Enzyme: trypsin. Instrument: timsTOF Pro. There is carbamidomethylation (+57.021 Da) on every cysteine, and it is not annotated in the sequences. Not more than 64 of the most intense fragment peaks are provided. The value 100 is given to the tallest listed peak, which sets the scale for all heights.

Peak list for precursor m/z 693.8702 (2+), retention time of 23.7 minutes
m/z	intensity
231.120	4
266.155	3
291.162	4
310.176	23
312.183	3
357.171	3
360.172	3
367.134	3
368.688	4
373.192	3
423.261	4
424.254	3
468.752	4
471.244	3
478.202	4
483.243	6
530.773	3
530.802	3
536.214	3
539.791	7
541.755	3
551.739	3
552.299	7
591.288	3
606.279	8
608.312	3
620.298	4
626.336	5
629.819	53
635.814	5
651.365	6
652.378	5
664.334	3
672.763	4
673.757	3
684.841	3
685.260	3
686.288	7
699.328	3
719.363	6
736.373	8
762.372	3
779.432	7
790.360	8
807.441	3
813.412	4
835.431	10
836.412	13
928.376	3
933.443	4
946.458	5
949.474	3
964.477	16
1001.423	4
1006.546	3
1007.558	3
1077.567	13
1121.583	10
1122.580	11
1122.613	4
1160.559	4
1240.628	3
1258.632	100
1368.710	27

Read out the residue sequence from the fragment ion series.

The precursor has m/z 693.8702 and charge 2+, which gives a neutral mass of 1385.726 Da.

y ladder from the C-terminus, baseline water + proton = 19.018:
y2 310.176: +291.158 = possibly K + Y (order not shown)
y3 423.261: +113.085 = L/I
y4 552.299: +129.038 = E
y5 651.365: +99.066 = V
y6 779.432: +128.067 = Q
y8 1006.546: +227.114 = possibly L/I + N, or Q + V (order not shown)
y9 1121.583: +115.037 = D
y10 1258.632: +137.049 = H
Remainder from the last y ion to MH+: 128.10 = K

For the b series, read from the N-terminus and start from a proton (1.007):
b ion 608.312: +607.305 = residues not identified by this step
b ion 736.373: +128.061 = Q
b ion 835.431: +99.058 = V
b ion 964.477: +129.046 = E
b ion 1077.567: +113.090 = L/I
b ion 1240.628: +163.061 = Y
Remaining mass between the last b ion and MH+ - H2O: 128.09 = K

So far the sequence reads KHD[gap 227.114]QVELYK, with masses in place of the unread parts. Read L as L or I.

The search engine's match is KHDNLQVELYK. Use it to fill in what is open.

NL accounts for the 227.114 gap (calc. 227.127).
Its calculated mass is 1385.730 Da, and the precursor gives 1385.726.

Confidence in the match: 0.99
Peak identities:
1258.63	y10
629.82	y10 2+
310.18	y2
964.48	b8
1077.57	b9
1122.58	y9 isotope
835.43	b7
1121.58	y9
736.37	b6
552.30	y4
779.43	y6
651.37	y5
946.46	b8-H2O
478.20	b4-NH3
368.69	b6 2+
423.26	y3
1240.63	b10
1007.56	y8 isotope
591.29	b5-NH3
608.31	b5
360.17	b6-NH3 2+
367.13	internal-HDN
1006.55	y8
530.77	b9-NH3 2+
807.44	a7